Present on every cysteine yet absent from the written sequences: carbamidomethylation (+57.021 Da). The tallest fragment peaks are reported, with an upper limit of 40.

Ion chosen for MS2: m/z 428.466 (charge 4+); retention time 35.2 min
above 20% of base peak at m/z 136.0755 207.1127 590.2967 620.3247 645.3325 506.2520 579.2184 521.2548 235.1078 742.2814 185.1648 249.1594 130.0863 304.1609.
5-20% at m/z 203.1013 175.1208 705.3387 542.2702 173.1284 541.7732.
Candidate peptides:
1) TTVTEPAPTRDHTER	99%
Calculated mass: 1709.8333 Da
Intensity explained: 27%
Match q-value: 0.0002
Taxon: Pseudomonas putida
Residues the ladder does not order: T4-E5, P8-D11, H12-T13
Interpreted peaks: 175.1208 -> y1 | 203.1013 -> b2 | 304.1609 -> y2 | 506.2520 -> y8 2+ | 541.7732 -> y9 2+ | 542.2702 -> y4 | 590.2967 -> y10 2+ | 705.3387 -> y12 2+

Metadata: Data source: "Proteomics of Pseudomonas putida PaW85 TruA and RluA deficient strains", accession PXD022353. Organism: Pseudomonas putida KT2440. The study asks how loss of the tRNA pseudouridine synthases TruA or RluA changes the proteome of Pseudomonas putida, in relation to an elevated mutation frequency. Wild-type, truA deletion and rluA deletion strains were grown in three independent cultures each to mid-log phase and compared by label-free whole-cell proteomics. The sample: strain: PaW85 (KT2440 isogenic); material: whole cells; genotype: wild type; medium: M9 glucose + casamino acids; time: mid-log phase. Enzyme: trypsin. Instrument for these spectra: LTQ Orbitrap XL.